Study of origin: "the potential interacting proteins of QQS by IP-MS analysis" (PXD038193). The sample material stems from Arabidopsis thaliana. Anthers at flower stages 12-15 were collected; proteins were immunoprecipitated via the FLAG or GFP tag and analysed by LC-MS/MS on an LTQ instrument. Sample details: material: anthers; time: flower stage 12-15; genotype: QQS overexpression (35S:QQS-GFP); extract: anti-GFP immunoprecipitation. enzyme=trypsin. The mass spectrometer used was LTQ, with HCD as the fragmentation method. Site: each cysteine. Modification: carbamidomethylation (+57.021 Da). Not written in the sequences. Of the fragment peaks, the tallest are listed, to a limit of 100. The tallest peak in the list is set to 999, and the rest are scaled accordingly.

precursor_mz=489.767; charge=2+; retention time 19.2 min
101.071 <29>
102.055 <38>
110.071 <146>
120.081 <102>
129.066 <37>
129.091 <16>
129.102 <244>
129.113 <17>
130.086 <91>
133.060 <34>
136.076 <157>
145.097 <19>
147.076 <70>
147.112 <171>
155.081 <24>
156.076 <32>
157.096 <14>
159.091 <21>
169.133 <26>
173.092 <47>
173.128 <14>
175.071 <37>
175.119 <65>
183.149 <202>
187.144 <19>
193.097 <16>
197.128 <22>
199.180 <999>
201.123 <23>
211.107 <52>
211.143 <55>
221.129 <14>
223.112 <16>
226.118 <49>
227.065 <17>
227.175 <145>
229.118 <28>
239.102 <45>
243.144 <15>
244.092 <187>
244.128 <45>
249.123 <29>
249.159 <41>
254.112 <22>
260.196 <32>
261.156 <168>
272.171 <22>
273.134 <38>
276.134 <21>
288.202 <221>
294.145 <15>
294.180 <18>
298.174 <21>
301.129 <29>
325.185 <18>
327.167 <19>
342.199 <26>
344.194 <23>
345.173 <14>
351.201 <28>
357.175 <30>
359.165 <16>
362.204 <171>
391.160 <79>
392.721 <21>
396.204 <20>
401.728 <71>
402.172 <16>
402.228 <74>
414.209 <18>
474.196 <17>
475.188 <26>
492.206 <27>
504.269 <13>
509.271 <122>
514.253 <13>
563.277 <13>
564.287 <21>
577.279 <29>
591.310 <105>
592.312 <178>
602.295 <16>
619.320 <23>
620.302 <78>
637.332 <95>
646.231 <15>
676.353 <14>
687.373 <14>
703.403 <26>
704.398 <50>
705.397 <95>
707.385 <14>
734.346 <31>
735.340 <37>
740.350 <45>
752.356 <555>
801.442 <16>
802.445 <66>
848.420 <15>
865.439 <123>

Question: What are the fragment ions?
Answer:
147.112: y1
261.156: y2
362.204: y3
509.271: y4
637.332: y5
752.356: y6
865.439: y7
227.175: b2
342.199: b3
129.102: y1-H2O
130.086: y1-NH3
243.144: y2-H2O
244.128: y2-NH3
344.194: y3-H2O
345.173: y3-NH3
619.320: y5-H2O
620.302: y5-NH3
734.346: y6-H2O
848.420: y7-NH3
199.180: a2
201.123: int(ID-CO)
221.129: int(FT-CO)
229.118: int(ID)
244.092: int(DQ)
249.123: int(FT)
276.134: int(QF)
357.175: int(IDQ)
391.160: int(DQF)
492.206: int(DQFT)
101.071: Q immonium
120.081: F immonium

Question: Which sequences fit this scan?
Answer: LIDQFTNK
Certainty: secure, 99%

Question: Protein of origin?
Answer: Phenylalanine--tRNA ligase, chloroplastic/mitochondrial (At3g58140, Q94K73), residues 377 to 384 (other genes whose proteins hold it: 1).

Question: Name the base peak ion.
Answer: The ion observed at m/z 199.180 is a2. It represents the first 2 residues (LI), charge 1+, minus CO.